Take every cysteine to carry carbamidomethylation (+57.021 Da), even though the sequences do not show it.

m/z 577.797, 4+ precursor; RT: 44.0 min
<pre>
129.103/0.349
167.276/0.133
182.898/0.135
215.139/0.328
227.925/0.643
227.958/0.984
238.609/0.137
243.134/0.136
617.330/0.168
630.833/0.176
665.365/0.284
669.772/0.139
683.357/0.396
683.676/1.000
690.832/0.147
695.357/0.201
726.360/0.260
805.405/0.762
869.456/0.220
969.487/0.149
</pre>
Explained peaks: 215.14: a2+, 243.13: b2+, 630.83: y9++, 695.36: y10++, 805.41: y12++, 869.46: y13++, 969.49: y15++
Proposed sequence: LEQAEKGYEEW[Dioxidation]LLNEIRR (confidence 0.35)

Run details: The study's record names Mus musculus and Heterocephalus glaber. Recorded for this sample: extract: in-gel tryptic digest. The proteins underwent trypsin digestion. Note that the data were acquired on Orbitrap Exploris 480 with HCD fragmentation.